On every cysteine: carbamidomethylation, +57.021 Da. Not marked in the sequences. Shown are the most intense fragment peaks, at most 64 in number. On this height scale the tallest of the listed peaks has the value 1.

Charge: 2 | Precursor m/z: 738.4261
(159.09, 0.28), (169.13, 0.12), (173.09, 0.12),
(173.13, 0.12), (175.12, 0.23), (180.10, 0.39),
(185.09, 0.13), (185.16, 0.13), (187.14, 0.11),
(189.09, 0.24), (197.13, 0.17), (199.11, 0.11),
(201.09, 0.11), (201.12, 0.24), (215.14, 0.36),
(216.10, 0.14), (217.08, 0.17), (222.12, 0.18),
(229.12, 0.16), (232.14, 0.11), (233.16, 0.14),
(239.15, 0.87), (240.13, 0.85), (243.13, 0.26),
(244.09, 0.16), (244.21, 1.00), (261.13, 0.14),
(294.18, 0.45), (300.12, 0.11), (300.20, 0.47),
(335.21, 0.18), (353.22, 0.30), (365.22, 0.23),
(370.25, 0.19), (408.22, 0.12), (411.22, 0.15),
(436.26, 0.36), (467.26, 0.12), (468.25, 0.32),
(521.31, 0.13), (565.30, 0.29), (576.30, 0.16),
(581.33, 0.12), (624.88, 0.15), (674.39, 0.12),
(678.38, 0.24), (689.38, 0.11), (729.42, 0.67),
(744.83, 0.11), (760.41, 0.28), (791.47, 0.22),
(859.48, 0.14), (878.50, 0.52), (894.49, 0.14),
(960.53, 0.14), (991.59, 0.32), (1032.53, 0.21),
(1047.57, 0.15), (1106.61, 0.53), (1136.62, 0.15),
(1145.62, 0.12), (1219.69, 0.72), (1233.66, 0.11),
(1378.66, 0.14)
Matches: {"QKLDLSLIEAAFK": 0.99}
Chemical formula: C68H114N16O20 | Calculated mass: 1474.8395 Da | Mass error: -1.3 ppm
Marked peaks: y(2) (294.18), y(3) (365.22), y(4) (436.26), y(5) (565.30), y(6) (678.38), y(7) (791.47), y(8) (878.50), y(9) (991.59), y(10) (1106.61), y(11) (1219.69), y(12)(2+) (674.39), b(3) (370.25), b(2)-18 (239.15), b(2)-17 (240.13), b(3)-17 (353.22), b(4)-18 (467.26), b(4)-17 (468.25), b(5)-17 (581.33), p-18(2+) (729.42), internal EA-28 (173.09), internal LS-28 (173.13), internal EA (201.09), internal LS (201.12), internal IE-28 (215.14), internal LD (229.12), internal IE (243.13)

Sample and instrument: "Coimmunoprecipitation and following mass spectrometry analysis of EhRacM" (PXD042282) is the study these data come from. Material from Entamoeba histolytica HM-1:IMSS was analysed. Sample details: strain: HM-1:IMSS; material: trophozoites; genotype: empty vector (pEhEx-HA mock); treatment: DSP crosslinking; medium: BIS medium; extract: anti-HA co-immunoprecipitation eluate. Proteolysis was carried out with trypsin. Instrument = Orbitrap Fusion Lumos.